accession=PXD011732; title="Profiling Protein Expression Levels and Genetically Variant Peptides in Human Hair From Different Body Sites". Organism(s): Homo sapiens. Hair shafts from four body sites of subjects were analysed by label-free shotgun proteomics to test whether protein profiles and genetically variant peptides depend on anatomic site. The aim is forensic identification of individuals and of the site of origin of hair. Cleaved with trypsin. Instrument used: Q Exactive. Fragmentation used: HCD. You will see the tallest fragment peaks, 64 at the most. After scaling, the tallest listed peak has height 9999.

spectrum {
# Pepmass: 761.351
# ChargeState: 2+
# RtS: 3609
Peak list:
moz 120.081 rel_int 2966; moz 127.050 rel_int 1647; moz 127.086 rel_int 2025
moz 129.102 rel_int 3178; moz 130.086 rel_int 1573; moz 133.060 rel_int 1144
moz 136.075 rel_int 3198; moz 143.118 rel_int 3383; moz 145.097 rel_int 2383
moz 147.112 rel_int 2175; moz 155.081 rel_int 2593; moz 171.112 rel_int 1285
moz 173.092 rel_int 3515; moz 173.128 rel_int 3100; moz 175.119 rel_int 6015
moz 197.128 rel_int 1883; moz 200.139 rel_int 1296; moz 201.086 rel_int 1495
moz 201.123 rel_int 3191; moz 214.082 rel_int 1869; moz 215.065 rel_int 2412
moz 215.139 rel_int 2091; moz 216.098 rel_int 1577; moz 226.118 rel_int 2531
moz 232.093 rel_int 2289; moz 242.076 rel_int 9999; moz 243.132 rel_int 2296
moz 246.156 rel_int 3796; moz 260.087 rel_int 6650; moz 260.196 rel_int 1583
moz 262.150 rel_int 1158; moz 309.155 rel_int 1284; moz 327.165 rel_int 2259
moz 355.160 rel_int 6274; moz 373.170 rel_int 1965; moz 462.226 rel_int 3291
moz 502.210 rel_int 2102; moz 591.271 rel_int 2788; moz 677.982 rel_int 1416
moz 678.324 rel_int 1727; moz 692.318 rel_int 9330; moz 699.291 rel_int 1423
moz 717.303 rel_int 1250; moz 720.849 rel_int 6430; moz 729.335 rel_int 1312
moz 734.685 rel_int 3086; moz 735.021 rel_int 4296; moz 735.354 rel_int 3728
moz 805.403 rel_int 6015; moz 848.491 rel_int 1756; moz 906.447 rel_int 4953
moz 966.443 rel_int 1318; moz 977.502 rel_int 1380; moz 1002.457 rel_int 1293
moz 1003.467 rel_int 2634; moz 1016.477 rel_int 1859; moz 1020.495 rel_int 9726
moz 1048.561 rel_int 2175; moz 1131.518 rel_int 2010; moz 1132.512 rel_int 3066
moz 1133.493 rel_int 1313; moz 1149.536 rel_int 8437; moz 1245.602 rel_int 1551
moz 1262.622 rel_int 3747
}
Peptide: (+57.02)-DSLENTLTESEAR
Confidence in the match: 0.70
Measured neutral mass: 1520.687 Da
Marked peaks:
175.119 y1
246.156 y2
462.226 y4
591.271 y5
692.318 y6
805.403 y7
906.447 y8
1020.495 y9
1149.536 y10
1262.622 y11
260.087 b2
373.170 b3
502.210 b4
717.303 b6
1003.467 y9-NH3
1131.518 y10-H2O
1132.512 y10-NH3
1245.602 y11-NH3
242.076 b2-H2O
355.160 b3-H2O
699.291 b6-H2O
232.093 a2
173.092 internal EA-CO
173.128 internal SL-CO
197.128 internal TL-H2O
201.086 internal EA
201.123 internal SL
215.139 internal TL
216.098 internal NT
243.132 internal LE